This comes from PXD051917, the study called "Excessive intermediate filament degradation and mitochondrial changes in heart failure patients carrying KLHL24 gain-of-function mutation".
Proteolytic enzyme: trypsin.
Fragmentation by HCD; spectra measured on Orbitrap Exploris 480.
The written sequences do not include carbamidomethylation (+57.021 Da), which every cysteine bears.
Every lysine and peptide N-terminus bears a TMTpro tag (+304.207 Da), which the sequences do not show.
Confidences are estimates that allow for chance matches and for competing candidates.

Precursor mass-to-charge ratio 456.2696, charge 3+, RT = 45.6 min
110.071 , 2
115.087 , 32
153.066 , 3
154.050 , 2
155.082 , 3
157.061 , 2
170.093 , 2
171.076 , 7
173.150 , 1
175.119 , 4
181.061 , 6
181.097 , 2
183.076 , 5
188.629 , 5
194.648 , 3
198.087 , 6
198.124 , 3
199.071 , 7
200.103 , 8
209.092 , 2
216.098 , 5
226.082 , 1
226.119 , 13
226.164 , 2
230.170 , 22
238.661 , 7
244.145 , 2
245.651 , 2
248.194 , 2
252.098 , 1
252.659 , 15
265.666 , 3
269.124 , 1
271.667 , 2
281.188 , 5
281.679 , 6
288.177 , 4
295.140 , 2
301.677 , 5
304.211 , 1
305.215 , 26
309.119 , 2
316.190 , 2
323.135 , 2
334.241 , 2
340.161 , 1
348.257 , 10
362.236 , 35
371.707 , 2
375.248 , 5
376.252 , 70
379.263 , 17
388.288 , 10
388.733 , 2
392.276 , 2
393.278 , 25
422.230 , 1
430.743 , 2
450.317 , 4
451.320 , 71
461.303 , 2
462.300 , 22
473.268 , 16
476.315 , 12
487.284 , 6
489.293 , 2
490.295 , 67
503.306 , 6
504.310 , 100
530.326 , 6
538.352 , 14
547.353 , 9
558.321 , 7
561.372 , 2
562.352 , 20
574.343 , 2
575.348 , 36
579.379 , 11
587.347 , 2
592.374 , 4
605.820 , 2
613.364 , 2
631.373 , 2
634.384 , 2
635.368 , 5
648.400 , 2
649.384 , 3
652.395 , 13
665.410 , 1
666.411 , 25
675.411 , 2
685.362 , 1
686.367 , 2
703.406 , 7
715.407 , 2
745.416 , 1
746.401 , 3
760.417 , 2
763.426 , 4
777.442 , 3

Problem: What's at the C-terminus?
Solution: Lysine, K.

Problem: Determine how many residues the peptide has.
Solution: A total of 7 residues.

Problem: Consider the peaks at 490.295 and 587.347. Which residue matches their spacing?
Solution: Delta = 97.052; match: proline (P) (residue mass 97.053).

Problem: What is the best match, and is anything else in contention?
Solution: GQPQNSK (confidence 0.99)

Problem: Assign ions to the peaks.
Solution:
451.320: y1
226.164: y1²⁺
538.352: y2
652.395: y3
362.236: b1
490.295: b2
587.347: b3
715.407: b4
634.384: y3-H2O
635.368: y3-NH3
763.426: y4-NH3
430.743: y5-NH3²⁺
473.268: b2-NH3
334.241: a1
462.300: a2
340.161: internal PQN
305.215: tag ion

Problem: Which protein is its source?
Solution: NADH dehydrogenase [ubiquinone] flavoprotein 3, mitochondrial (NDUFV3, P56181), residues 44 to 50.

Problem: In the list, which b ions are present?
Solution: b1, b2, b3 and b4.